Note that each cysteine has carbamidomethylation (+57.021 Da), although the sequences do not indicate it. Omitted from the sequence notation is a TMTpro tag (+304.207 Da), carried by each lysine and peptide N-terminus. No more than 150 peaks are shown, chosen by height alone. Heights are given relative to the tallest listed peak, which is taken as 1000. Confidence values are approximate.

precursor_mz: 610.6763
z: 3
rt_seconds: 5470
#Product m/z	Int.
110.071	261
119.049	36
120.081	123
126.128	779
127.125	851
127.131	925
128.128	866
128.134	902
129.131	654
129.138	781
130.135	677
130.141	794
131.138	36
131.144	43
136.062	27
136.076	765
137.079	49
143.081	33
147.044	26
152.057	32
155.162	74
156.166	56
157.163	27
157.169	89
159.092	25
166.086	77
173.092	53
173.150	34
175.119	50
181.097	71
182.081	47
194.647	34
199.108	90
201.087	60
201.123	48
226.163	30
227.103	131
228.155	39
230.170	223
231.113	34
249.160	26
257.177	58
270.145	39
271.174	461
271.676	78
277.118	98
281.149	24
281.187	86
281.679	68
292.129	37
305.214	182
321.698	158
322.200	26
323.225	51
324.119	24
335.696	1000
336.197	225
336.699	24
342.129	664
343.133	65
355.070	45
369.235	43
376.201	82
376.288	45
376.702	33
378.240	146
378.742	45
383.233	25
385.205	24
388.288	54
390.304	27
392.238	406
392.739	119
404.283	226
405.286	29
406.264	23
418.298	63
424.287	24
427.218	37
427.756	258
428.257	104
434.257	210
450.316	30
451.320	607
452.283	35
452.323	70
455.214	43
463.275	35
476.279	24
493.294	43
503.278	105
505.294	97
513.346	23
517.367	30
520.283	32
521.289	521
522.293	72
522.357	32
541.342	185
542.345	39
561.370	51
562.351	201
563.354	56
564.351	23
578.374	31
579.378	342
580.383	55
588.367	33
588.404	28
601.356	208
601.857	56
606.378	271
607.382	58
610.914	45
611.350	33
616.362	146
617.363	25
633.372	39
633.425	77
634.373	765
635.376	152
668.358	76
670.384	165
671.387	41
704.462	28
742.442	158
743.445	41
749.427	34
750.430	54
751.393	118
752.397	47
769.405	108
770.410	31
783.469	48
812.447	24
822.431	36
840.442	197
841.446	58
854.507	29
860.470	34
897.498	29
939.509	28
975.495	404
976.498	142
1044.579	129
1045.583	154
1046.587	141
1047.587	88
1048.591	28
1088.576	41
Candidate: ESIPEDLYQK 99%
Modified residues: only the fixed ones | Error: +0.2 ppm | Explained intensity: 61% | Backbone bonds with an ion: 8 of 9 | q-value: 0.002 | Protein's organism: Homo sapiens | Measured neutral mass: 1829.007 Da
Explained peaks:
126.128	tag reporter
127.125	tag reporter
127.131	tag reporter
128.128	tag reporter
128.134	tag reporter
129.131	tag reporter
129.138	tag reporter
130.135	tag reporter
130.141	tag reporter
131.138	tag reporter
131.144	tag reporter
136.076	Imm-Y
137.079	Imm-Y isotope
226.163	y1^2+
281.679	y2-NH3^2+
305.214	cleaved tag
324.119	int. PED-H2O
342.129	int. PED
343.133	int. PED isotope
406.264	a1
427.218	int. SIPE
434.257	b1
451.320	y1
452.323	y1 isotope
455.214	int. IPED
493.294	a2
503.278	b2-H2O
521.289	b2
522.293	b2 isotope
561.370	y2-H2O
562.351	y2-NH3
563.354	y2-NH3 isotope
579.378	y2
580.383	y2 isotope
606.378	a3
607.382	a3 isotope
616.362	b3-H2O
617.363	b3-H2O isotope
634.373	b3
635.376	b3 isotope
742.442	y3
743.445	y3 isotope
860.470	b5
975.495	b6
976.498	b6 isotope
1088.576	b7

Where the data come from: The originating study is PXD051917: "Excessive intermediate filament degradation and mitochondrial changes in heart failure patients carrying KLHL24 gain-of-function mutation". Organism of origin: Homo sapiens. Enzyme used for proteolysis: trypsin. Fragmentation was carried out by HCD, with Orbitrap Exploris 480 as the instrument.